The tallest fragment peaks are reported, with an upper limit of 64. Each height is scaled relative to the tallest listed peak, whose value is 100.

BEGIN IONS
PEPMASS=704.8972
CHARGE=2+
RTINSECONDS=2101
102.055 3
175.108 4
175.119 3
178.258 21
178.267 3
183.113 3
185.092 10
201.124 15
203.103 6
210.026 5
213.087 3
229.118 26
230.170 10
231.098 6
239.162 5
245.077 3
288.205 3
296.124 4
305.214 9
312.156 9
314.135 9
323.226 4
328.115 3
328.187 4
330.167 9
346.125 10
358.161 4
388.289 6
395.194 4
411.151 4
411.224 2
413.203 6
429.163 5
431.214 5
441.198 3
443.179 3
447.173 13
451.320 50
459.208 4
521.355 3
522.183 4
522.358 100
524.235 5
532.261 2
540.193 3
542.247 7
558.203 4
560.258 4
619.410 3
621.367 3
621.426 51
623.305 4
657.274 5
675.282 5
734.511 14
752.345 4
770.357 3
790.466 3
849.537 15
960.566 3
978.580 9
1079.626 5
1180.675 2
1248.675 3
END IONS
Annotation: 451.320 (y1), 522.358 (y2), 621.426 (y3), 734.511 (y4), 849.537 (y5), 978.580 (y6), 1079.626 (y7), 1180.675 (y8), 229.118 (b2), 330.167 (b3), 431.214 (b4), 560.258 (b5), 675.282 (b6), 960.566 (y6-H2O), 312.156 (b3-H2O), 413.203 (b4-H2O), 542.247 (b5-H2O), 657.274 (b6-H2O), 770.357 (b7-H2O), 201.124 (a2), 532.261 (a5), 175.108 (int. TT-CO), 185.092 (int. TT-H2O), 203.103 (int. TT), 213.087 (int. ET-H2O), 231.098 (int. ET), 245.077 (int. ED), 328.115 (int. TED-H2O), 328.187 (int. DLV), 346.125 (int. TED), 358.161 (int. EDL), 447.173 (int. TTED), 459.208 (int. TEDL), 102.055 (E immonium), 305.214 (tag ion)
Leading candidate: VETTEDLVAK[+304.2071]
Assignment confidence: 0.99
PTMs: a TMTpro tag on K10
Formula: C55[13C]7H106N12[15N]2O22
Mass error: +1.2 ppm
Intensity explained: 76%
Bonds covered: 8 of 9
Organism: Mus musculus
Observed mass: 1407.780 Da

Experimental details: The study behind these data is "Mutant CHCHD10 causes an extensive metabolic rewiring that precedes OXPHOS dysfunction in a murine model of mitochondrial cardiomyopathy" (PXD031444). The material is from Mus musculus. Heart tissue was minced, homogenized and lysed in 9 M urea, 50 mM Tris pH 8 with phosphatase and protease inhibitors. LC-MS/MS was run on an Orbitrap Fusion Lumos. Experimental condition: material: heart. Proteins were digested with trypsin. MS/MS on Orbitrap Fusion Lumos, fragmentation by HCD.